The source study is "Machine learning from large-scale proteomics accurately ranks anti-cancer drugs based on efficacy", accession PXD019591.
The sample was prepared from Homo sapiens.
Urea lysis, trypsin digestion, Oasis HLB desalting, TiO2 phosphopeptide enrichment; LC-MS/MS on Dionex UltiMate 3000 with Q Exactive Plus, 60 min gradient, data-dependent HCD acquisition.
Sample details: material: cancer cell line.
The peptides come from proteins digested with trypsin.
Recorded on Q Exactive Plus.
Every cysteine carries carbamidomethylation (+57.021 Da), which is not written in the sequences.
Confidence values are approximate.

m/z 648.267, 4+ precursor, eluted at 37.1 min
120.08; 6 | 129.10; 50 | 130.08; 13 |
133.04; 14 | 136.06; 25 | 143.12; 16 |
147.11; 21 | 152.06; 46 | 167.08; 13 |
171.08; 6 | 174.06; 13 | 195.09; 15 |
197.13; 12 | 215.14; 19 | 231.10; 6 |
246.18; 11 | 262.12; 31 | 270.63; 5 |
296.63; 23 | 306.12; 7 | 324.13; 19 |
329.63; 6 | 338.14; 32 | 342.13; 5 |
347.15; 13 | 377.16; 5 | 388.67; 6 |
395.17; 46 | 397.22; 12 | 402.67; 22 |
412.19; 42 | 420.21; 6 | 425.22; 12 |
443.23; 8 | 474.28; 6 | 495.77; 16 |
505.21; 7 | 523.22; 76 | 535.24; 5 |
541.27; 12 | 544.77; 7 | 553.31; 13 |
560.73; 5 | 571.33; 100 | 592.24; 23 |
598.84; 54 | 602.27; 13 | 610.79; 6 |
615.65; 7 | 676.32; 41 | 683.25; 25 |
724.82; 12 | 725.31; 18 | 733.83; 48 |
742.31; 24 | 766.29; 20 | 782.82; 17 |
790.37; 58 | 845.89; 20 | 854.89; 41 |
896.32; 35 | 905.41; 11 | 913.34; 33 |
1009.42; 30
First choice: HGEAQCTELDMDDGRHS(ph)PPMVK
Conf.: secure, 99%
PTMs: phosphorylation on S17
Elemental formula: C101H161N32O40PS3
Monoisotopic mass: 2589.0448 Da
Matched intensity: 63%
Bonds covered: 14 of 21
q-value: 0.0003
From protein: Phosphoribosyl pyrophosphate synthase-associated protein 1 (PRPSAP1, Q14558)
Position in protein: 199-220
Measured neutral mass: 2589.039 Da
Peak identities: 129.10 [y1-H2O+], 130.08 [y1-NH3+], 133.04 [Imm-C(cam)], 147.11 [y1+], 195.09 [b2+], 231.10 [internal TE], 246.18 [y2+], 262.12 [b5++], 306.12 [b3-H2O+], 324.13 [b3+], 342.13 [b6++], 377.16 [b4-H2O+], 395.17 [b4+], 425.22 [internal PPMV], 474.28 [y4+], 495.77 [y9-H3PO4++], 505.21 [b5-H2O+], 523.22 [b5+], 544.77 [y9++], 571.33 [y5+], 602.27 [y10++], 610.79 [y11-H3PO4++], 676.32 [y12-H3PO4++], 683.25 [b6+], 725.31 [y12++], 733.83 [y13-H3PO4++], 766.29 [b7-H2O+], 782.82 [y13++], 790.37 [y14-H3PO4++], 854.89 [y15-H3PO4++], 896.32 [b8-NH3+], 905.41 [y16-H3PO4++], 913.34 [b8+], 1009.42 [b9-NH3+]